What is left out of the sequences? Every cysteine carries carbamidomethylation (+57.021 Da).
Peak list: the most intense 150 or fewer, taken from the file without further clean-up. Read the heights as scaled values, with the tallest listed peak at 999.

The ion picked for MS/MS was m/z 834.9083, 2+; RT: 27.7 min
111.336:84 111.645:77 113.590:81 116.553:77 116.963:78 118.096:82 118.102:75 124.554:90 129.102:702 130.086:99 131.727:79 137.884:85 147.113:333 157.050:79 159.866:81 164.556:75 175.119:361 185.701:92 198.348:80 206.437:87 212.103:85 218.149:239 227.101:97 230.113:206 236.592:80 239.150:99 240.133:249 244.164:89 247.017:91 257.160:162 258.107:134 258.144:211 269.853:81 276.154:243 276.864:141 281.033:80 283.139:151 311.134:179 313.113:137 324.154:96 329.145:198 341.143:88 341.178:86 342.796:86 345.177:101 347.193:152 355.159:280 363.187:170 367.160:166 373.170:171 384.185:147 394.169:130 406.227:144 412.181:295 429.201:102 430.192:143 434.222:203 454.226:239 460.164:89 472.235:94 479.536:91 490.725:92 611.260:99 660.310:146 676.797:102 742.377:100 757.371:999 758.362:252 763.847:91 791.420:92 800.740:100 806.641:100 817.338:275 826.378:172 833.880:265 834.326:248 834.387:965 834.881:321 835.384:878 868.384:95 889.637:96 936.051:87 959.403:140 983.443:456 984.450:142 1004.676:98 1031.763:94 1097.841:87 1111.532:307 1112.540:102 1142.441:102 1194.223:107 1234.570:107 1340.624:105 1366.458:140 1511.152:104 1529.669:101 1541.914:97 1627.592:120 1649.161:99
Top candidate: EAQTQKPEPPESAEK (99%)
Error: +1.1 ppm | Matched intensity: 23% | Bonds covered: 7 of 14 | Protein match: Phostensin (PPP1R18, Q6NYC8) | Protein positions: 350-364 | Species: Homo sapiens
Fragment ions:
- y_1, 147.11
- y_2, 276.15
- y_3, 347.19
- y_4, 434.22
- y_7, 757.37
- b_3, 329.15
- b_4, 430.19
- y_1-H2O, 129.10
- y_1-NH3, 130.09
- y_2-H2O, 258.14
- b_3-H2O, 311.13
- b_4-H2O, 412.18
- int PEP, 324.15

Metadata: Material from Homo sapiens was analysed. The sample: clinical group: histologically normal; time: adult; material: CD8+ T cells; extract: basic reversed-phase peptide fractionation; method: basic reversed-phase fractionation, LTQ Orbitrap Elite; fraction: 13. Fragmentation was carried out by HCD.